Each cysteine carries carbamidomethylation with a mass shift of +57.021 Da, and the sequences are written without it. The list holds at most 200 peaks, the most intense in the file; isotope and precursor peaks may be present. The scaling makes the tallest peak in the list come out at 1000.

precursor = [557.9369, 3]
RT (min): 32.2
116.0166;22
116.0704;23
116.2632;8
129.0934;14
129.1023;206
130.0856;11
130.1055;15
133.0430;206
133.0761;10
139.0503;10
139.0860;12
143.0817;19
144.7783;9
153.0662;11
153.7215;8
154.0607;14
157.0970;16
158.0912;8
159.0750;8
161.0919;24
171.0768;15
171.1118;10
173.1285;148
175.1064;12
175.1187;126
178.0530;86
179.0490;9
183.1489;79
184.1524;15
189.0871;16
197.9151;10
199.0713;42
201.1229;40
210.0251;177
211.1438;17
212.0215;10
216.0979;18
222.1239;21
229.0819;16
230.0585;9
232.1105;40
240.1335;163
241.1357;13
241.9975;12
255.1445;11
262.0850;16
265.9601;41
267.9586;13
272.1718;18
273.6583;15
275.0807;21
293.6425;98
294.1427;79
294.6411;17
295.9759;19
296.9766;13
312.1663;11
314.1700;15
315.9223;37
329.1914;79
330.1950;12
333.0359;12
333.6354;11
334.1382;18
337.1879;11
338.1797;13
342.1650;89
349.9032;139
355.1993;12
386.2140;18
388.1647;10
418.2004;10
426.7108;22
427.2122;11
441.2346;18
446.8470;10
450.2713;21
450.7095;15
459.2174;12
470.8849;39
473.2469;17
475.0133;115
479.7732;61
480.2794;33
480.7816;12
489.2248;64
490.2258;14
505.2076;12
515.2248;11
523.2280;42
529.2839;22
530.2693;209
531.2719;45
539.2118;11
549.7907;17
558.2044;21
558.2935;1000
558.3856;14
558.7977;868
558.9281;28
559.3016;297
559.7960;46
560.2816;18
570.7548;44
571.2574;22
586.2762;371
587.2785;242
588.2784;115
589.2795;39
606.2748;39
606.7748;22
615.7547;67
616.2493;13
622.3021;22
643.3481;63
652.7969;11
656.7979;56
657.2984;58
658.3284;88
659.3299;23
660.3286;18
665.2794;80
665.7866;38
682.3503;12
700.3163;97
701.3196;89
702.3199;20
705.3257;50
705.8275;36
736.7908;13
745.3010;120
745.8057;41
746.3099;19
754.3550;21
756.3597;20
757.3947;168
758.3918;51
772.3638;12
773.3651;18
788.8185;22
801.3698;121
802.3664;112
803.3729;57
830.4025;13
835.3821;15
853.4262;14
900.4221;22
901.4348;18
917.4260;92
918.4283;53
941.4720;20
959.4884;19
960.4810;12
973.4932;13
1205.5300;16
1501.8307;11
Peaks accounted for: 133.0430: imm(C(cam)); 158.0912: y1-NH3; 175.1187: y1; 240.1335: b2-H2O; 241.1357: b2-H2O M+1; 255.1445: y2-NH3; 272.1718: y2; 293.6425: y5(2+); 312.1663: y3-NH3; 329.1914: y3; 330.1950: y3 M+1; 337.1879: b3-H2O; 355.1993: b3; 450.2713: b4-H2O; 489.2248: y4; 490.2258: y4 M+1; 515.2248: internal-PIGSC; 586.2762: y5; 587.2785: y5 M+1; 588.2784: y5 M+2; 589.2795: y5 M+3; 700.3163: y6; 701.3196: y6 M+1; 702.3199: y6 M+2; 754.3550: b7-H2O; 772.3638: b7; 801.3698: y7; 802.3664: y7 M+1; 803.3729: y7 M+2; 853.4262: b8-H2O; 900.4221: y8
Best match: EKPIGSCVTNPCGPR
Probability correct: 0.99
Modifications: only the fixed ones | Molecular formula: C68H114N22O23S2 | Error: +1.2 ppm | Intensity explained: 26% | Cleavages seen: 9 of 14 | Specificity: one end was not made by the enzyme

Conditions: This sample is of Homo sapiens origin. Single hairs solubilised by ultrasonication in DTT/ammonium bicarbonate/sodium dodecanoate, alkylated, detergent removed by ethyl acetate extraction, spin-filter concentrated, trypsin digested; nano-LC C18 107-min gradient, Q Exactive Plus, positive mode, data-dependent top-10 HCD. The protease here was trypsin. Fragmented by HCD.